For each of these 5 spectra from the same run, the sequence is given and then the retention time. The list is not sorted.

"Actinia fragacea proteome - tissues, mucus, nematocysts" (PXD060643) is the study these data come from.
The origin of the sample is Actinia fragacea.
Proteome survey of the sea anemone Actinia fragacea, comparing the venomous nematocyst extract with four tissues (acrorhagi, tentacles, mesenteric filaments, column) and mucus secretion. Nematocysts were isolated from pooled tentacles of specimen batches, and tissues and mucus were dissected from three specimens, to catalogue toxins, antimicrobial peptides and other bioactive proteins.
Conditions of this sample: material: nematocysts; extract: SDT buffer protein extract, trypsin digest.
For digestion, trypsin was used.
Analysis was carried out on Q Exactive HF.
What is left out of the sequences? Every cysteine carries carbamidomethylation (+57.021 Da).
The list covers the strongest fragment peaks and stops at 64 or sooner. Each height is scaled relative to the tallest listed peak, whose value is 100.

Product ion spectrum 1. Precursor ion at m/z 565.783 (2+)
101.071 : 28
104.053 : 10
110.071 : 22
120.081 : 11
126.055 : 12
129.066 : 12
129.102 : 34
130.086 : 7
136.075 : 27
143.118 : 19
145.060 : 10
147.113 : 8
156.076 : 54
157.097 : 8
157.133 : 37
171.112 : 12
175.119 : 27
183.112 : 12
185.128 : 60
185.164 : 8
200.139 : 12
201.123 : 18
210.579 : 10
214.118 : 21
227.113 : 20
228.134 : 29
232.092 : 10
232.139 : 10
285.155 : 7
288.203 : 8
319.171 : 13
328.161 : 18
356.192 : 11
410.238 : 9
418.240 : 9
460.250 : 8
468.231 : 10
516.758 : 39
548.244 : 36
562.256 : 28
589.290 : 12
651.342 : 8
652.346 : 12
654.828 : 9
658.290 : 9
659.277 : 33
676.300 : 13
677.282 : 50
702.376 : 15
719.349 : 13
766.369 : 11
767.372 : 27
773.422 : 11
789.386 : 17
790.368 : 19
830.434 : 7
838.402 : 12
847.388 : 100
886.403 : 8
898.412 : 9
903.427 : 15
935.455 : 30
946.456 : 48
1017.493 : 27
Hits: {"GAVNLQGYTAH": "almost certain, 99%"}
Assigned peaks: [(101.071, "a(2)"), (110.071, "imm. H"), (129.066, "b(2)"), (136.075, "imm. Y"), (156.076, "y(1)"), (200.139, "a(3)"), (227.113, "y(2)"), (228.134, "b(3)"), (285.155, "internal-AVN"), (328.161, "y(3)"), (356.192, "internal-NLQ"), (548.244, "y(5)"), (658.290, "y(6)-H2O"), (659.277, "y(6)-NH3"), (676.300, "y(6)"), (789.386, "y(7)"), (886.403, "y(8)-NH3"), (903.427, "y(8)")]
tR = 33.0 min

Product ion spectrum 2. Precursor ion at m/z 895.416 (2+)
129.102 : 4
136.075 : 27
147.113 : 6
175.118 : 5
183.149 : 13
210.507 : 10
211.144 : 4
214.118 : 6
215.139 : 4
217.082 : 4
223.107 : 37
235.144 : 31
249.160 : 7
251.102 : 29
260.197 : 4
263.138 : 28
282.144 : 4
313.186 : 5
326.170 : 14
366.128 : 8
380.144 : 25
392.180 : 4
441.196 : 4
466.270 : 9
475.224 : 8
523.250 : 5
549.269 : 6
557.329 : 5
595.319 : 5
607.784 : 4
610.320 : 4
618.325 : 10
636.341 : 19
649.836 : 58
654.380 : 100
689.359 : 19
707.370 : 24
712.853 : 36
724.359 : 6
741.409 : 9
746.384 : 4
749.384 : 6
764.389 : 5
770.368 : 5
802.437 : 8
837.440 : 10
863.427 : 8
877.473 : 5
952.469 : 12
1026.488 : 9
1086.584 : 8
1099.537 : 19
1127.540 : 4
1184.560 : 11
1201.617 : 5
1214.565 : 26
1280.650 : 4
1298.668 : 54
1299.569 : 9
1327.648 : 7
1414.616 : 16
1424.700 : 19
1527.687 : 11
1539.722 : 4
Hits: {"VYLDDGTYNLSCELK": "almost certain, 99%"}
Assigned peaks: [(129.102, "y(1)-H2O"), (136.075, "imm. Y"), (147.113, "y(1)"), (235.144, "a(2)"), (260.197, "y(2)"), (263.138, "b(2)"), (392.180, "internal-YLD"), (549.269, "y(4)"), (749.384, "y(6)"), (863.427, "y(7)"), (1026.488, "y(8)"), (1127.540, "y(9)"), (1184.560, "y(10)"), (1414.616, "y(12)"), (1527.687, "y(13)")]
Probable co-eluting peptide: SYDPIDFDLEEYRK (2+, m/z 895.42): b(2) 251.102, b(3) 366.128, y(4) 595.319, y(5) 724.359, y(6) 837.440, y(7) 952.469, y(8) 1099.537, y(9) 1214.565, y(10) 1327.648, y(11) 1424.700, y(12) 1539.722
tR = 58.9 min

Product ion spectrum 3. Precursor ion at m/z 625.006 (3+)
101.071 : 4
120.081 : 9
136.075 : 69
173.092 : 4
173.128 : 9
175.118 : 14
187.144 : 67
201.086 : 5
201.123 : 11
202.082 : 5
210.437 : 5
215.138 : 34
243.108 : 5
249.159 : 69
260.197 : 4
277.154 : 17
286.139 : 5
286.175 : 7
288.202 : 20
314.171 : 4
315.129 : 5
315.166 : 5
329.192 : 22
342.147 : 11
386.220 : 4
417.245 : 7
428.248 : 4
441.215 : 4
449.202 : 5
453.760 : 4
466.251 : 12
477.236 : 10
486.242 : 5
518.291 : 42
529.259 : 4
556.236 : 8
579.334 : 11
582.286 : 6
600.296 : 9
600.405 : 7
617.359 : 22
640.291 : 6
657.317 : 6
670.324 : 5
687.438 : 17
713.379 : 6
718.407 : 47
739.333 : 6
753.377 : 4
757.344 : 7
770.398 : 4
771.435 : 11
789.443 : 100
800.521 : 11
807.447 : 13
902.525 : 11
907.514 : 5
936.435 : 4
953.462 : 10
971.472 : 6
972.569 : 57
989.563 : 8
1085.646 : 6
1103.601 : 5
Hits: {"TLAENAGLNSIATVTELR": "almost certain, 99%"}
Assigned peaks: [(173.092, "internal-AT"), (173.128, "internal-SI-CO"), (175.118, "y(1)"), (187.144, "a(2)"), (201.086, "internal-AE"), (201.123, "internal-SI"), (202.082, "internal-NS"), (215.138, "b(2)"), (243.108, "internal-NAG"), (286.175, "b(3)"), (288.202, "y(2)"), (314.171, "internal-LAE"), (315.129, "internal-AEN"), (315.166, "internal-LNS"), (386.220, "y(7)-H2O++"), (417.245, "y(3)"), (428.248, "internal-LNSI"), (518.291, "y(4)"), (529.259, "b(5)"), (582.286, "b(6)-H2O"), (600.296, "b(6)"), (617.359, "y(5)"), (640.291, "b(7)-NH3"), (657.317, "b(7)"), (718.407, "y(6)"), (753.377, "b(8)-NH3"), (770.398, "b(8)"), (771.435, "y(7)-H2O"), (789.443, "y(7)"), (902.525, "y(8)"), (953.462, "b(10)-H2O"), (971.472, "b(10)"), (989.563, "y(9)"), (1103.601, "y(10)")]
tR = 66.5 min

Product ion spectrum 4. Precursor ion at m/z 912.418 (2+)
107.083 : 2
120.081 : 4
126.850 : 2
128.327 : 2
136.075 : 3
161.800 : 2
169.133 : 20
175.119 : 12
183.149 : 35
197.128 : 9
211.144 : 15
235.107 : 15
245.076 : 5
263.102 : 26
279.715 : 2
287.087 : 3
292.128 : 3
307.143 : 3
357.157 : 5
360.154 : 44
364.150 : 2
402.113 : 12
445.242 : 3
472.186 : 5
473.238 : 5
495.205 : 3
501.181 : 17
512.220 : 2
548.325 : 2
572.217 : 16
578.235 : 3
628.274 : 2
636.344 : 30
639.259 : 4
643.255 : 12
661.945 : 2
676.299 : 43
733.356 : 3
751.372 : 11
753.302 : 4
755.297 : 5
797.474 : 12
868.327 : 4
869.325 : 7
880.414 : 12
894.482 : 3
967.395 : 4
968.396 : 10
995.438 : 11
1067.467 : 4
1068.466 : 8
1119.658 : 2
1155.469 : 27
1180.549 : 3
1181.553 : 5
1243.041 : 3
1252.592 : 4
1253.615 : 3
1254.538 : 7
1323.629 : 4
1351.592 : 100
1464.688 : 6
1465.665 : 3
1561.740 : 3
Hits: {"DFPIPVCDEN[+0.9840]GQYLR": "almost certain, 99%"}
Assigned peaks: [(120.081, "imm. F"), (136.075, "imm. Y"), (169.133, "internal-PV-CO"), (175.119, "y(1)"), (183.149, "internal-PI-CO"), (197.128, "internal-PV"), (211.144, "internal-PI"), (235.107, "a(2)"), (245.076, "internal-DE"), (263.102, "b(2)"), (292.128, "internal-QY"), (357.157, "internal-PVC"), (360.154, "b(3)"), (445.242, "a(4)"), (472.186, "internal-PVCD"), (473.238, "b(4)"), (578.235, "y(9)++"), (636.344, "y(5)"), (676.299, "y(11)++"), (751.372, "y(6)"), (880.414, "y(7)"), (995.438, "y(8)"), (1155.469, "y(9)"), (1254.538, "y(10)"), (1351.592, "y(11)"), (1464.688, "y(12)"), (1561.740, "y(13)")]
tR = 68.7 min

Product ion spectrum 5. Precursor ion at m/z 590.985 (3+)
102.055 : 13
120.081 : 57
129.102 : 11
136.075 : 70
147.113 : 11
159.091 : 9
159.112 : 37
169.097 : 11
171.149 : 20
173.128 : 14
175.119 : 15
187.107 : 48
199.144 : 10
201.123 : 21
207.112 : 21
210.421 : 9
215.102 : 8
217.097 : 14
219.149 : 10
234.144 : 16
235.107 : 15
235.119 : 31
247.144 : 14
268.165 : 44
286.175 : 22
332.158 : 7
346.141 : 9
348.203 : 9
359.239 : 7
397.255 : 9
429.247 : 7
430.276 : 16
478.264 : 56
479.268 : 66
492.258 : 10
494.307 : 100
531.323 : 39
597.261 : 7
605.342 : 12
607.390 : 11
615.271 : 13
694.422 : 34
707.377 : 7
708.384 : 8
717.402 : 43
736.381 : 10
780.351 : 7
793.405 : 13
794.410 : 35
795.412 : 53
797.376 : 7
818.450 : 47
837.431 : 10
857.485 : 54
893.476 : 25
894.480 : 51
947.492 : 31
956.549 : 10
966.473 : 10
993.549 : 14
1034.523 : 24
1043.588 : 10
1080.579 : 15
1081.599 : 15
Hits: {"LSNQGDLSVYSIPHLK": "almost certain, 99%"}
Assigned peaks: [(129.102, "y(1)-H2O"), (136.075, "imm. Y"), (147.113, "y(1)"), (173.128, "a(2)"), (201.123, "b(2)"), (348.203, "internal-IPH"), (397.255, "y(3)"), (429.247, "y(7)++"), (494.307, "y(4)"), (597.261, "b(6)-H2O"), (607.390, "y(5)"), (615.271, "b(6)"), (694.422, "y(6)"), (797.376, "b(8)-H2O"), (857.485, "y(7)"), (956.549, "y(8)"), (1043.588, "y(9)")]
tR = 52.6 min